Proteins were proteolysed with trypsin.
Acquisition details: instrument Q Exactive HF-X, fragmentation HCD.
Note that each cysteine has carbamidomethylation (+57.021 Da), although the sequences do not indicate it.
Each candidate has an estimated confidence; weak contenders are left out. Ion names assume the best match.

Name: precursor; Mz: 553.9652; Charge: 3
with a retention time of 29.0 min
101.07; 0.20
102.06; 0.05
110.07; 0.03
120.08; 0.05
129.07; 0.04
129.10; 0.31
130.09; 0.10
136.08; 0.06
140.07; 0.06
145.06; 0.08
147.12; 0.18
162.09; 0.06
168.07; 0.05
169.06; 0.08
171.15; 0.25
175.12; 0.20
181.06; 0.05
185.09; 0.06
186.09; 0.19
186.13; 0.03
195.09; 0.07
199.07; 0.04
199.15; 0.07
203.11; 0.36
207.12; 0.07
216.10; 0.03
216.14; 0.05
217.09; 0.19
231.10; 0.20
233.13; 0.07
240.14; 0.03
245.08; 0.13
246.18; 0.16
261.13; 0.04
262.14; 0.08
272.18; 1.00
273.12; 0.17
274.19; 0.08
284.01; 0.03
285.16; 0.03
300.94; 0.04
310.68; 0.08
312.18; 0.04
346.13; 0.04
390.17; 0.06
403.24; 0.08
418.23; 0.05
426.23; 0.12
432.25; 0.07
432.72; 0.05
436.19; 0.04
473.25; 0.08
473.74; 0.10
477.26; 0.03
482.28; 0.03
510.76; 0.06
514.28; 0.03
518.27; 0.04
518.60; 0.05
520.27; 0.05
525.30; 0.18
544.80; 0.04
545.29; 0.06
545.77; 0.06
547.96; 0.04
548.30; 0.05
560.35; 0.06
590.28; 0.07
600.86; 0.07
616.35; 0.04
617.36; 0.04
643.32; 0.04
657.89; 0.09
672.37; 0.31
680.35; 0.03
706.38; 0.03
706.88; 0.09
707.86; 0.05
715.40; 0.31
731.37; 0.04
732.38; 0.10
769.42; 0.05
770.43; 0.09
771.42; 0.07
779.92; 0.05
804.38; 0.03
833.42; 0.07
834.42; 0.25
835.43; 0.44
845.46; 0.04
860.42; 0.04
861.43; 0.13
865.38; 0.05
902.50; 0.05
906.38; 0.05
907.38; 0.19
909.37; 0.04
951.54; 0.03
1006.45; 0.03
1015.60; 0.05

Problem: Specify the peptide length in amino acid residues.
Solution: Length: 15 residues.

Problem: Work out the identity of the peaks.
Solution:
147.12 y1
246.18 y2
432.25 y4
560.35 y5
902.50 y8
600.86 y11++
657.89 y12++
715.40 y13++
477.26 y13+++
779.92 y14++
231.10 b2
346.13 b3
129.10 y1-H2O
130.09 y1-NH3
706.88 y13-NH3++
203.11 a2
547.96 precursor-H2O+++
101.07 imm Q
102.06 imm E

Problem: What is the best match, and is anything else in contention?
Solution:
* TEDNGKLDQVKGEVK, 99%
Likely co-fragmented peptide: SGQYFVNHR, 2+, precursor 554.28. Ions: b2 145.06, y1 175.12, b3 273.12, y2 312.18, y3 426.23, b4 436.19, y4 525.30, y5 672.37, y6 835.43